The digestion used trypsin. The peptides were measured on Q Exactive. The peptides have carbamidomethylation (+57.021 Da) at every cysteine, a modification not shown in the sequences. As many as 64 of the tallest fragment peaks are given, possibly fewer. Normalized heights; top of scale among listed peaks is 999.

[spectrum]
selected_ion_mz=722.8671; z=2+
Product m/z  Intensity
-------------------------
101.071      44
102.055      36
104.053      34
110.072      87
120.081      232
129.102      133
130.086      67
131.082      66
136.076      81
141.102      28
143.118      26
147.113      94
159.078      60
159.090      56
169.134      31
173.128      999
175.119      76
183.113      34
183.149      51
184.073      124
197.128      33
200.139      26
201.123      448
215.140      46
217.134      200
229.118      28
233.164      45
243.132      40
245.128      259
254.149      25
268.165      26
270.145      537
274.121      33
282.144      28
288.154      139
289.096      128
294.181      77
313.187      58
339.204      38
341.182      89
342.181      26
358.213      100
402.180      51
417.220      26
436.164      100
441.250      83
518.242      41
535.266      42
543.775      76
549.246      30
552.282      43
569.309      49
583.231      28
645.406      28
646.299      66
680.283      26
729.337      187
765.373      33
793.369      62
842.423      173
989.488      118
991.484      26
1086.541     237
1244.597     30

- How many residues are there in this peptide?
  12 residues long.

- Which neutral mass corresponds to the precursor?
  1443.720 Da, where the mass equals 2 times (m/z − 1.00728).

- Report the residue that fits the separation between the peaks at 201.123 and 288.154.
  A residue mass of 87.032, that of serine (S), matches the observed gap of 87.031.

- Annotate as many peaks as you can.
  147.11 -> y(1), 294.18 -> y(2), 441.25 -> y(3), 569.31 -> y(4), 729.34 -> y(5), 842.42 -> y(6), 989.49 -> y(7), 1086.54 -> y(8), 543.78 -> y(8)++, 1244.60 -> y(10), 201.12 -> b(2), 288.15 -> b(3), 129.10 -> y(1)-H2O, 130.09 -> y(1)-NH3, 552.28 -> y(4)-NH3, 535.27 -> y(8)-NH3++, 183.11 -> b(2)-H2O, 270.15 -> b(3)-H2O, 341.18 -> b(4)-H2O, 173.13 -> a(2), 131.08 -> internal SA-CO, 159.08 -> internal SA, 217.13 -> internal PF-CO, 245.13 -> internal PF, 274.12 -> internal IC, 289.10 -> internal CQ, 358.21 -> internal PFI, 402.18 -> internal ICQ, 436.16 -> internal CQF, 518.24 -> internal PFIC, 549.25 -> internal FICQ, 583.23 -> internal CQFF, 646.30 -> internal PFICQ, 793.37 -> internal PFICQF, 101.07 -> imm Q, 120.08 -> imm F

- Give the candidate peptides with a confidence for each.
  SLSAPFICQFFK [0.99]

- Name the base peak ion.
  You are looking at a(2) at m/z 173.128, which corresponds to the first 2 residues (SL), charge 1+, minus CO.

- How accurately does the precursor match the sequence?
  Against the calculated m/z of 722.8683, the error is -1.7 ppm.

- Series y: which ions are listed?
  y1, y2, y3, y4, y5, y6, y7, y8 and y10.